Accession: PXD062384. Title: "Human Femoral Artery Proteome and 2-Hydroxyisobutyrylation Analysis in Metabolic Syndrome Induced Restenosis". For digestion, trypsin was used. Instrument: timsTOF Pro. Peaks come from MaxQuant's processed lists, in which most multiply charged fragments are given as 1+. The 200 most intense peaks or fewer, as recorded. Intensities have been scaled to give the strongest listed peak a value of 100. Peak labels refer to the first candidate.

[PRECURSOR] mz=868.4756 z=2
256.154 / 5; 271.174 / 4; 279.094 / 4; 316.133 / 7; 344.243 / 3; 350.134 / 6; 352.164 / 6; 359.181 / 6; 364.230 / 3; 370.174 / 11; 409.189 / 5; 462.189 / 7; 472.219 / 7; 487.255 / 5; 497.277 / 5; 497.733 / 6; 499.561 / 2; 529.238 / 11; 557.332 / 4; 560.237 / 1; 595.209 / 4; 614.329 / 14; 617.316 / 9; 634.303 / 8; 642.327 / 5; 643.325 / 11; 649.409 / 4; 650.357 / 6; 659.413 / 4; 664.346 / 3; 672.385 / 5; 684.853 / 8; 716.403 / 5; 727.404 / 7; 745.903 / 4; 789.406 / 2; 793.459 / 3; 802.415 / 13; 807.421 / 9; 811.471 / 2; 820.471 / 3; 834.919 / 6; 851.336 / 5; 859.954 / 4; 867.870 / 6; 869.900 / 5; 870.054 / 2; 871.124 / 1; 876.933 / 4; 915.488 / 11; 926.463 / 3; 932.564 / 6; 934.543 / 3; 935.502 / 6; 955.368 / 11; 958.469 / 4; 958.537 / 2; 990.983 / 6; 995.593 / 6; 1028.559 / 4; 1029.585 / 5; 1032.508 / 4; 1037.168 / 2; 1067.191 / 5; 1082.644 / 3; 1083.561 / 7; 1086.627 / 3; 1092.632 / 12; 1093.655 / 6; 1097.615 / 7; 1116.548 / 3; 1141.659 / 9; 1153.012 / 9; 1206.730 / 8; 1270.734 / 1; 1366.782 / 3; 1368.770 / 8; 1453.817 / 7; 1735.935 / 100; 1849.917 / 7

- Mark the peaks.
  b4-H2O+ 352.164 | b4+ 370.174 | y12++ 727.404 | y6+ 802.415 | p-NH3++ 859.954 | y7+ 915.488 | b9+ 934.543 | y8+ 1028.559 | b10+ 1097.615 | y9+ 1141.659 | y11+ 1366.782 | y12+ 1453.817

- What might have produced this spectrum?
  PGQSPQLLIYTLSYR
How sure: 99%
Also possible: none

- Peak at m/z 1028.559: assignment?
  m/z 1028.559 corresponds to y8+, i.e. the last 8 residues (LIYTLSYR), charge 1+.

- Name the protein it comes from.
  Immunoglobulin kappa variable 2-40 (IGKV2-40, A0A087WW87), residues 66 to 80.

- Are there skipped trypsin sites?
  No missed cleavages.